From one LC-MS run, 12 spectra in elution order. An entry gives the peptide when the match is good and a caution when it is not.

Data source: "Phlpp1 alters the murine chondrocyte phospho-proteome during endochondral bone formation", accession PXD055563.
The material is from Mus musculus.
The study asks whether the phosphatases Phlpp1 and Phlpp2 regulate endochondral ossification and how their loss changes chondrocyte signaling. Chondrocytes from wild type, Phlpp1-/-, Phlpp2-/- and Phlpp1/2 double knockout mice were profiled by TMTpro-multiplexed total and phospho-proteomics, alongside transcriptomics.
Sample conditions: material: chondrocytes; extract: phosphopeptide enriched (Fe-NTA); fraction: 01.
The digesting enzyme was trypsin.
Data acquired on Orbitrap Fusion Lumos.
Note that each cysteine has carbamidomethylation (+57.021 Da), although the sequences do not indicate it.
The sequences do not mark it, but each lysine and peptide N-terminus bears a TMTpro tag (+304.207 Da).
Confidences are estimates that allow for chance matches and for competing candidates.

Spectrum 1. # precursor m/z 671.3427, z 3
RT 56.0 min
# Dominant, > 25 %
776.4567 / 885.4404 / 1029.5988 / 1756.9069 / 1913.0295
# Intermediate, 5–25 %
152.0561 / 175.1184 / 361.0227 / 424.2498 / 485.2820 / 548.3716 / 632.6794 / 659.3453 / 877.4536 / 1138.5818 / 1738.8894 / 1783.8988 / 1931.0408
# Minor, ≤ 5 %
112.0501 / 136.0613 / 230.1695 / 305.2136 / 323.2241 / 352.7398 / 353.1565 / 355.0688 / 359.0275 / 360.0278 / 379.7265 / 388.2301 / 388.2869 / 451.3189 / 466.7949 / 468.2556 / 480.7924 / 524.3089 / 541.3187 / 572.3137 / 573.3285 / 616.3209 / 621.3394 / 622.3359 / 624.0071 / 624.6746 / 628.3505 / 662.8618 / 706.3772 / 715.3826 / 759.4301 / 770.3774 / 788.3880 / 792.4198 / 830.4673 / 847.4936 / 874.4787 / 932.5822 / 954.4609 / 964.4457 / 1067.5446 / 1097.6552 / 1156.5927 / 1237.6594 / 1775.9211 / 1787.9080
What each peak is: 175.1184: y1 +R | 388.2301: y4 +GVG | 485.2820: y5 +P | 572.3137: y6 +S | 659.3453: y7 +S | 788.3880: y8 +E | 885.4404: y9 +P | 1156.5927: y12 +AIS | 468.2556: y5-NH3 | 770.3774: y8-H2O | 954.4609: y10-H2O | 1067.5446: y11-H2O | 1138.5818: y12-H2O | 379.7265: b4-H3PO4^2 | 1029.5988: b7-H3PO4 | 628.3505: b9-H3PO4^2 | 715.3826: b11-H3PO4^2 | 792.4198: b13-H3PO4^2 | 305.2136: intact tag
Potential peptides:
* RVT[Phospho]N[Deamidated]AISPESSPGVGR 90%
Formula: C75[13C]7H140N23[15N]2O31P
Species: Mus musculus
Order taken from the database: R1-N4, A5-S7, G13-G15

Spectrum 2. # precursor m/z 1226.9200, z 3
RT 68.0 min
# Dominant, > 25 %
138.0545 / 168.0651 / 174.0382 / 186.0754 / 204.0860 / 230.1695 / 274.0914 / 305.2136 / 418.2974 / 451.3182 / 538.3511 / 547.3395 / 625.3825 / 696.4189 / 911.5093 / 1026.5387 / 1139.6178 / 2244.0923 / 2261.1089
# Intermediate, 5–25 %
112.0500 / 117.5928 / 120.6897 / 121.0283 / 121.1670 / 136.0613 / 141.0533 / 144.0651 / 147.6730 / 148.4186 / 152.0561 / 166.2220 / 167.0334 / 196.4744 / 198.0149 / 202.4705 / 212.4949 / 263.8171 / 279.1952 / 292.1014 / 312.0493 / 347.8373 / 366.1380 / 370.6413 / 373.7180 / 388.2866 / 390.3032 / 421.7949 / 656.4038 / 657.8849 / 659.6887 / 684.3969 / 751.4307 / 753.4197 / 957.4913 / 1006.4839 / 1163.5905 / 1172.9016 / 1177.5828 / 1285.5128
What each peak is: 451.3182: y1 +K | 538.3511: y2 +S | 625.3825: y3 +S | 696.4189: y4 +A | 911.5093: y6 +SQ | 1026.5387: y7 +D | 1139.6178: y8 +I | 418.2974: b1 +L | 547.3395: b2 +E | 684.3969: b3 +H | 753.4197: b4-H3PO4 | 657.8849: b6-H3PO4^2 | 1006.4839: b12-H3PO4^2 | 390.3032: a1 | 656.4038: a3 | 305.2136: intact tag
Potential peptides:
* LEHS[Phospho]KESQES[Phospho]ADQSDVIDSQASSK via the M+1 peak 55%
* LEHS[Phospho]KES[Phospho]QESADQSDVIDSQASSK via the M+1 peak 40%
Species: Mus musculus

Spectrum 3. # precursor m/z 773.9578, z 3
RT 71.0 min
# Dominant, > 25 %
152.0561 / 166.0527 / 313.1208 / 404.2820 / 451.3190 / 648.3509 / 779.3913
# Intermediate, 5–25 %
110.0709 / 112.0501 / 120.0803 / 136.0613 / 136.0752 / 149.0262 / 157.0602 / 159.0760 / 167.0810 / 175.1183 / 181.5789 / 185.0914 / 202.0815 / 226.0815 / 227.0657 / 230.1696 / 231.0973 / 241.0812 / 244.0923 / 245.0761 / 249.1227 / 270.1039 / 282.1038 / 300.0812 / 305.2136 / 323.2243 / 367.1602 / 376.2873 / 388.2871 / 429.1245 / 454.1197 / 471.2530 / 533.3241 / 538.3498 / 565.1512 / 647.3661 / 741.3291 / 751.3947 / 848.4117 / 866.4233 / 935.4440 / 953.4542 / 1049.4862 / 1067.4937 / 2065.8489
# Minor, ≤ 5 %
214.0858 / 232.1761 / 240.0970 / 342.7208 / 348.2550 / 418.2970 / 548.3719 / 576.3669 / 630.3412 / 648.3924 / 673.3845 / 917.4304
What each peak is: 166.0527: y1 +M[Oxidation] | 313.1208: y2 +F | 404.2820: b1 +V | 533.3241: b2 +E | 648.3509: b3 +N[Deamidated] | 779.3913: b4 +M | 866.4233: b5 +S | 249.1227: y2-CH4SO | 630.3412: b3-H2O | 848.4117: b5-H2O | 935.4440: b6-H3PO4 | 1049.4862: b7-H3PO4 | 376.2873: a1 | 751.3947: a4 | 227.0657: int. EN[Deamidated]-H2O | 244.0923: int. QD | 245.0761: int. EN[Deamidated] | 120.0803: Imm-F | 305.2136: intact tag
Potential peptides:
* VEN[Deamidated]MSS[Phospho]NQDGNDSDEFM[Oxidation] 35%

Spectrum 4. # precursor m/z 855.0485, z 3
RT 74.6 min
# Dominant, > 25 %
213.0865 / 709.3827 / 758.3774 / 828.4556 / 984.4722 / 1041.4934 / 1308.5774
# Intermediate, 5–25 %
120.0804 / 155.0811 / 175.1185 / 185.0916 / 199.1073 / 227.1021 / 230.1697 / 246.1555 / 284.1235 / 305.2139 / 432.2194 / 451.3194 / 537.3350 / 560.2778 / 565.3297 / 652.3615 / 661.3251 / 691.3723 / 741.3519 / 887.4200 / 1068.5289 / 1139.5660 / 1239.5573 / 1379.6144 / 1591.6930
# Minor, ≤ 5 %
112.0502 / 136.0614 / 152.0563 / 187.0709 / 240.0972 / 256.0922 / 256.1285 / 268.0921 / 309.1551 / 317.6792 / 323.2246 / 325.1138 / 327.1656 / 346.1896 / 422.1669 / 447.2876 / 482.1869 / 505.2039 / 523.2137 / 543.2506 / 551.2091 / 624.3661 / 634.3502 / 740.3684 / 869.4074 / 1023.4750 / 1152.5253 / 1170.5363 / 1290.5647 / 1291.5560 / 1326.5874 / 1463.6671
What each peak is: 175.1185: y1 +R | 246.1555: y2 +A | 432.2194: y4 +GE | 560.2778: y5 +Q | 661.3251: y6 +T | 758.3774: y7 +P | 887.4200: y8 +E | 984.4722: y9 +P | 1041.4934: y10 +G | 1170.5363: y11 +E | 565.3297: b2 +PY | 652.3615: b3 +S | 709.3827: b4 +G | 1068.5289: b7 +FPD | 1139.5660: b8 +A | 543.2506: y5-NH3 | 740.3684: y7-H2O | 741.3519: y7-NH3 | 869.4074: y8-H2O | 1023.4750: y10-H2O | 1152.5253: y11-H2O | 1239.5573: y12-H3PO4 | 1326.5874: y13-H3PO4 | 634.3502: b3-H2O | 691.3723: b4-H2O | 537.3350: a2 | 624.3661: a3 | 155.0811: int. GP | 185.0916: int. PD-CO | 187.0709: int. DA | 199.1073: int. PT | 213.0865: int. PD | 227.1021: int. PE | 284.1235: int. PDA | 309.1551: int. PTQ-H2O | 327.1656: int. PTQ | 120.0804: Imm-F | 305.2139: intact tag
Potential peptides:
* PYSGFPDASS[Phospho]EGPEPTQGEAR 80%
* PYSGFPDAS[Phospho]SEGPEPTQGEAR 15%
Species: Mus musculus

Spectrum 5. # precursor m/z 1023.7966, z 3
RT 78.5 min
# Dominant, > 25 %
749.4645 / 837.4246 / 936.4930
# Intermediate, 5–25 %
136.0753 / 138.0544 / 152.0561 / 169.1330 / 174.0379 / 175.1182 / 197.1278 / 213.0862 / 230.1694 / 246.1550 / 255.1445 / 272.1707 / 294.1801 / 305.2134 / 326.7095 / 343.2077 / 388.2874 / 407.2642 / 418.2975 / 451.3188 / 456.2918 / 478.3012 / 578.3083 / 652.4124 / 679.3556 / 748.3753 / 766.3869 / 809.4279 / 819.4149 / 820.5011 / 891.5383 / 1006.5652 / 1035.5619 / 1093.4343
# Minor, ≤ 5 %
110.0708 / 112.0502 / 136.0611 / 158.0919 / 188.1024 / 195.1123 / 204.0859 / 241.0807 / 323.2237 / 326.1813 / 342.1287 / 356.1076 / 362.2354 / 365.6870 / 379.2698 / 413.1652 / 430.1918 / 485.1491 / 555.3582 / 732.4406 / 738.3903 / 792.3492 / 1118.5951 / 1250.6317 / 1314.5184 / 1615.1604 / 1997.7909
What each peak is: 175.1182: y1 +R | 272.1707: y2 +P | 343.2077: y3 +A | 456.2918: y4 +I | 555.3582: y5 +V | 652.4124: y6 +P | 326.7095: y6^2 | 749.4645: y7 +P | 820.5011: y8 +A | 891.5383: y9 +A | 1006.5652: y10 +D | 1250.6317: y12 +DE | 362.2354: b1 +G | 578.3083: b3 +SE | 679.3556: b4 +T | 766.3869: b5 +S | 837.4246: b6 +A | 936.4930: b7 +V | 1035.5619: b8 +V | 158.0919: y1-NH3 | 255.1445: y2-NH3 | 326.1813: y3-NH3 | 732.4406: y7-NH3 | 748.3753: b5-H2O | 819.4149: b6-H2O | 1118.5951: b9-H3PO4 | 738.3903: a5 | 809.4279: a6 | 169.1330: int. PV-CO | 195.1123: int. PP | 197.1278: int. PV | 294.1801: int. PPV | 407.2642: int. PPVI | 478.3012: int. PPVIA | 305.2134: intact tag
Potential peptides:
* GSETSAVVT[Phospho]EEDDDDEDAAPPVIAPR 99%
Formula: C118[13C]7H199N30[15N]2O55P
Species: Mus musculus
Order taken from the database: S2-E3, T9-D14, D15-E16

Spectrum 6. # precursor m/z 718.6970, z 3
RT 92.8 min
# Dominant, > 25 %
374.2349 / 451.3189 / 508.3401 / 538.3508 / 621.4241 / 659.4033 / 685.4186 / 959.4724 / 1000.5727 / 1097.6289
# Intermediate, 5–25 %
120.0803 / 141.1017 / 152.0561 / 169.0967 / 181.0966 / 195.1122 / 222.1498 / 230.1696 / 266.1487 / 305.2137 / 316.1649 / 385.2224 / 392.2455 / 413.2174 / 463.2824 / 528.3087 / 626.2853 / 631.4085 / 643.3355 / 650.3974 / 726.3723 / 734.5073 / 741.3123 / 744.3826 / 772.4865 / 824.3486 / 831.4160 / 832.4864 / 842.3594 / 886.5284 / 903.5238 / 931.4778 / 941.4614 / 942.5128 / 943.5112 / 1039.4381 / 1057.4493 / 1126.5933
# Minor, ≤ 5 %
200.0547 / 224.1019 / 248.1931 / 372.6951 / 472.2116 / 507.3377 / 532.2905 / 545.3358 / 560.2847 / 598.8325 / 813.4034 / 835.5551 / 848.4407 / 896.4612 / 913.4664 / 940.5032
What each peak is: 451.3189: y1 +K | 538.3508: y2 +S | 685.4186: y3 +F | 832.4864: y4 +F | 903.5238: y5 +A | 1000.5727: y6 +P | 1097.6289: y7 +P | 392.2455: b1 +S | 842.3594: b5 | 1057.4493: b7 +SQ | 528.3087: b3-H2O | 643.3355: b4-H2O | 744.3826: b5-H3PO4 | 824.3486: b5-H2O | 831.4160: b6-H3PO4 | 959.4724: b7-H3PO4 | 1039.4381: b7-H2O | 141.1017: int. PA-CO | 169.0967: int. PA | 195.1122: int. PP | 266.1487: int. PPA | 316.1649: int. PAF | 413.2174: int. PPAF | 560.2847: int. PPAFF | 120.0803: Imm-F | 305.2137: intact tag
Potential peptides:
* SPGN[Deamidated]T[Phospho]SQPPAFFSK 90%
Formula: C82[13C]14H147N18[15N]4O31P
Species: Mus musculus
Order taken from the database: P2-T5, S6-Q7

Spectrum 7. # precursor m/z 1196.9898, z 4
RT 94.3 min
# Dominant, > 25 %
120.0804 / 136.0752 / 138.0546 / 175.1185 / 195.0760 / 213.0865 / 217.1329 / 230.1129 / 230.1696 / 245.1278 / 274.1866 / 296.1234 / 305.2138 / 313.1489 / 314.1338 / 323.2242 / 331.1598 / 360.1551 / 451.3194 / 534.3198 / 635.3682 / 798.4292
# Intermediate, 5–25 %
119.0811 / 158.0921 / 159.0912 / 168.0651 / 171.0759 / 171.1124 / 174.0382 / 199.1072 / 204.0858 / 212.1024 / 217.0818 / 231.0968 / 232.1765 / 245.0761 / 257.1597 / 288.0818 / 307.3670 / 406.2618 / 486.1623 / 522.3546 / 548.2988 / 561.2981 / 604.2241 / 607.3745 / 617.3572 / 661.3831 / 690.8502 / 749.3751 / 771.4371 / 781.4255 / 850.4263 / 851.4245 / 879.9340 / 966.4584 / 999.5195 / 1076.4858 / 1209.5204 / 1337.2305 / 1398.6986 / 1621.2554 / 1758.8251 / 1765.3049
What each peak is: 175.1185: y1 +R | 274.1866: y2 +V | 561.2981: y5 +GTE | 749.3751: y7 +TS | 850.4263: y8 +T | 1209.5204: y11 +DED | 406.2618: b1 +T | 534.3198: b2 +Q | 635.3682: b3 +T | 798.4292: b4 +Y | 158.0921: y1-NH3 | 257.1597: y2-NH3 | 617.3572: b3-H2O | 607.3745: a3 | 288.0818: int. N[Deamidated]GD | 360.1551: int. PFD | 604.2241: int. PFDED | 120.0804: Imm-F | 136.0752: Imm-Y | 159.0912: Imm-W | 305.2138: intact tag | 851.4245: y8 iso1
Potential peptides:
* TQTYPT[Phospho]DWSDDESNNPFSSTDAN[Deamidated]GDSNPFDEDTTSGTEVR 50%
* TQTYPT[Phospho]DWSDDESN[Deamidated]NPFSSTDANGDSNPFDEDTTSGTEVR 10%
* TQTYPT[Phospho]DWSDDESNN[Deamidated]PFSSTDANGDSNPFDEDTTSGTEVR 10%
* TQTYPT[Phospho]DWSDDESNNPFSSTDANGDSN[Deamidated]PFDEDTTSGTEVR 10%

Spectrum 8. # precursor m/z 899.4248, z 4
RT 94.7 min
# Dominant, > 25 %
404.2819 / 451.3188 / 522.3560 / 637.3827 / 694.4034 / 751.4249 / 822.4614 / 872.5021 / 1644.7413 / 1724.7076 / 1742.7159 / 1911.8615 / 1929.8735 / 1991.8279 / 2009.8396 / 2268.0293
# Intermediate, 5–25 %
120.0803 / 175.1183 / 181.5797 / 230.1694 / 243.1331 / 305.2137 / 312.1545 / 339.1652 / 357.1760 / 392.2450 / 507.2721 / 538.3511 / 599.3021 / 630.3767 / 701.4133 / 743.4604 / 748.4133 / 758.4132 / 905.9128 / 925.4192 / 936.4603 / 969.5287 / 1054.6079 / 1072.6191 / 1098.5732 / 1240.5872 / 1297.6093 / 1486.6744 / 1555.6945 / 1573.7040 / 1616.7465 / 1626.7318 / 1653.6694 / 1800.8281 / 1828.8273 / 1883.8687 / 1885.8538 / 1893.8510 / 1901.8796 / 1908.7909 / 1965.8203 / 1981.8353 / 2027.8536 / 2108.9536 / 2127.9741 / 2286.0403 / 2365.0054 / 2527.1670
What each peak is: 451.3188: y1 +K | 522.3560: y2 +A | 637.3827: y3 +D | 694.4034: y4 +G | 751.4249: y5 +G | 822.4614: y6 +A | 969.5287: y7 +F | 1098.5732: y8 +E | 392.2450: b1 +S | 507.2721: b2 +N[Deamidated] | 1742.7159: b12 | 2027.8536: b15 +PST | 925.4192: b6-H3PO4 | 1486.6744: b10-H3PO4 | 1573.7040: b11-H3PO4 | 1653.6694: b11-H2O | 1644.7413: b12-H3PO4 | 1724.7076: b12-H2O | 1828.8273: b14-H3PO4 | 1908.7909: b14-H2O | 1929.8735: b15-H3PO4 | 2009.8396: b15-H2O | 2127.9741: b17-H3PO4 | 2286.0403: b19-H3PO4 | 243.1331: int. LE | 357.1760: int. APST | 599.3021: int. PTGTLE | 120.0803: Imm-F | 305.2137: intact tag
Potential peptides:
* SN[Deamidated]SFS[Phospho]DEREFSAPSTPTGTLEFAGGDAK 90%
Formula: C140[13C]14H235N34[15N]4O58P
Species: Mus musculus
Order taken from the database: S3-A12, P13-T15, P16-L20

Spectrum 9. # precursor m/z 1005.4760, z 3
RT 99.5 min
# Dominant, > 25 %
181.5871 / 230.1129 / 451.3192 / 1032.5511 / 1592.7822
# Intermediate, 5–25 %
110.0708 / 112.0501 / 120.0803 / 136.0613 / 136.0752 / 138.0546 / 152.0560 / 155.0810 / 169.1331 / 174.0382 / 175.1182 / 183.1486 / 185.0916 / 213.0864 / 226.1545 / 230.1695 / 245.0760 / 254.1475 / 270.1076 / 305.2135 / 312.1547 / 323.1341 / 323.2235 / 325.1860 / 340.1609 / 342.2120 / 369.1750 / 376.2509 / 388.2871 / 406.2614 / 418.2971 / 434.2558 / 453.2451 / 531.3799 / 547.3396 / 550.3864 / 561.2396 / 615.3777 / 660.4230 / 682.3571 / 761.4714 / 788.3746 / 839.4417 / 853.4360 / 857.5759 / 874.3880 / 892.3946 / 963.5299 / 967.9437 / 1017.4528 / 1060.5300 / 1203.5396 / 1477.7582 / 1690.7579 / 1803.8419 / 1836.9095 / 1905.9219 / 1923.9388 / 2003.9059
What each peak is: 230.1129: y2 +PN | 434.2558: b1 +E | 547.3396: b2 +L | 660.4230: b3 +L | 761.4714: b4 +T | 963.5299: b6 +SD | 788.3746: b11^2 | 1690.7579: b12 +D | 1803.8419: b13 +I | 967.9437: b14^2 +M | 213.0864: y2-NH3 | 340.1609: y3-H2O | 1032.5511: b7-H3PO4 | 1477.7582: b11-H3PO4 | 1592.7822: b12-H3PO4 | 853.4360: b13-H3PO4^2 | 1836.9095: b14-H3PO4 | 1923.9388: b15-H3PO4 | 2003.9059: b15-H2O | 1060.5300: b17-H3PO4^2 | 406.2614: a1 | 155.0810: int. PG | 185.0916: int. SP | 254.1475: int. PGV | 270.1076: int. DPG | 312.1547: int. PVD | 325.1860: int. PGVA | 369.1750: int. VDPG | 453.2451: int. PGVAQ | 561.2396: int. PPHND | 110.0708: Imm-H | 305.2135: intact tag
Potential peptides:
* ELLTSDS[Phospho]PPHNDIMSPVDPGVAQPN 98%
Formula: C120[13C]7H202N31[15N]2O47PS
Species: Mus musculus
Order taken from the database: S5-D6, S7-N11, S15-Q23, P24-N25

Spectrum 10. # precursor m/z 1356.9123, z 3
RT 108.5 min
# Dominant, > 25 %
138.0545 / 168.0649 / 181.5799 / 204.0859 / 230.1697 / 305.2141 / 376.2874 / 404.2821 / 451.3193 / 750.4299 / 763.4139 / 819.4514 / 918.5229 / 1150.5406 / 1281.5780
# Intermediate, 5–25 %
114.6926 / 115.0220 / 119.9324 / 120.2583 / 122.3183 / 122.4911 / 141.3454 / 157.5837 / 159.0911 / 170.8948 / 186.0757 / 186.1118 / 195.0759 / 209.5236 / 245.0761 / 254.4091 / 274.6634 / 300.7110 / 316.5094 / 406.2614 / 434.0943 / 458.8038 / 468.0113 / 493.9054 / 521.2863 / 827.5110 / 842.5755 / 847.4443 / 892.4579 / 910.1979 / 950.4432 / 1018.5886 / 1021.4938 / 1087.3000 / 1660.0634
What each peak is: 451.3193: y1 +K | 750.4299: y4 +PSD | 406.2614: b1 +T | 763.4139: b4 +LED | 892.4579: b5 +E | 1021.4938: b6 +E | 1150.5406: b7 +E | 1281.5780: b8 +M | 819.4514: y5-H3PO4 | 918.5229: y6-H3PO4 | 159.0911: Imm-W | 305.2141: intact tag
Potential peptides:
* TLEDEEEMWFNTDEDDM[Oxidation]EDGEAVVS[Phospho]PSDK via the M+2 peak 90%
Formula: C155[13C]14H255N34[15N]4O71PS2
Species: Mus musculus
Order taken from the database: L2-D4, W9-S25, P26-D28

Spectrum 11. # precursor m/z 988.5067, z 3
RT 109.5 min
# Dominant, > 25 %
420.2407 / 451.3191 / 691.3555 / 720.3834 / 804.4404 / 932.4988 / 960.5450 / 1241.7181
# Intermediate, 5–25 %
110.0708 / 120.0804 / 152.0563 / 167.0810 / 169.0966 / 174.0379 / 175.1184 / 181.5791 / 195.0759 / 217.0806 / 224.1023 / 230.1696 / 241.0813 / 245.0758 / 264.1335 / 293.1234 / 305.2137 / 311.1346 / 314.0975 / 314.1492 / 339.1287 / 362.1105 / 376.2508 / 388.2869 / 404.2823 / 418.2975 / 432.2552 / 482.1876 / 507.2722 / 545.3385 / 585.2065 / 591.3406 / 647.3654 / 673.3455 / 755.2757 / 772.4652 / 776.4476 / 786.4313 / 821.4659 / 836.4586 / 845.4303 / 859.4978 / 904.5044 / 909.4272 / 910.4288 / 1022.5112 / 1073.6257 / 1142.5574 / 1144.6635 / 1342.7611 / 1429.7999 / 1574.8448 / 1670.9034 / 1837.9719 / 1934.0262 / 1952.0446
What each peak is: 175.1184: y1 +R | 432.2552: y4 +GLS | 545.3385: y5 +L | 772.4652: y8 +GGI | 859.4978: y9 +S | 960.5450: y10 +T | 1073.6257: y11 +L | 1144.6635: y12 +A | 1241.7181: y13 +P | 1342.7611: y14 +T | 1429.7999: y15 +S | 1670.9034: y18 +PGS | 1952.0446: y21 +PPS | 420.2407: b1 +N[Deamidated] | 1837.9719: y20-NH3 | 1934.0262: y21-H2O | 673.3455: b4-H3PO4 | 786.4313: b5-H3PO4 | 305.2137: intact tag
Potential peptides:
* N[Deamidated]S[Phospho]PSLQPPSPGSSTPALTSGGILGLSR 90%
Formula: C118[13C]7H209N32[15N]2O46P
Species: Mus musculus
Order taken from the database: S2-Q6, P7-S9, P10-S12, G20-I22, G24-S26

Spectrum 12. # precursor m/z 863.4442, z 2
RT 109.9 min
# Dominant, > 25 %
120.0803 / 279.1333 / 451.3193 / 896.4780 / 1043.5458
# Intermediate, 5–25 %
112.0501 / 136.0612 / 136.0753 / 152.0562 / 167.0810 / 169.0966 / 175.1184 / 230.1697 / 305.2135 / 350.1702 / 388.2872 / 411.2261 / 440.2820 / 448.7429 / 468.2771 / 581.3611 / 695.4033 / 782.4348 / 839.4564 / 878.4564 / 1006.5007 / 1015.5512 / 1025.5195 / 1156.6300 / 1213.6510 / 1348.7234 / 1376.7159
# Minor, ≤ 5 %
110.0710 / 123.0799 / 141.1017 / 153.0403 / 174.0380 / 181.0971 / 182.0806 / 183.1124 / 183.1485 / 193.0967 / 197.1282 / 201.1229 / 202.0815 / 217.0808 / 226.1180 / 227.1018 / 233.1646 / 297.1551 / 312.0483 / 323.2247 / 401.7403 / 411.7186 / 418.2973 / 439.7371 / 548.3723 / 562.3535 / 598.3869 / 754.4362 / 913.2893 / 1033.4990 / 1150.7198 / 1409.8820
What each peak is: 182.0806: y1 +Y | 279.1333: y2 +P | 350.1702: y3 +A | 468.2771: b1 +Y | 581.3611: b2 +L | 695.4033: b3 +N | 782.4348: b4 +S | 839.4564: b5 +G | 896.4780: b6 +G | 1043.5458: b7 +F | 1156.6300: b8 +I | 1213.6510: b9 +G | 1376.7159: b10 +Y | 440.2820: a1 | 754.4362: a4 | 1015.5512: a7 | 1348.7234: a10 | 141.1017: int. AP-CO | 169.0966: int. AP | 202.0815: int. NS | 120.0803: Imm-F | 136.0753: Imm-Y | 305.2135: intact tag
Potential peptides:
* YLNSGGFIGYAPY 99%
Formula: C77[13C]7H117N15[15N]2O22
Species: Mus musculus
Order taken from the database: none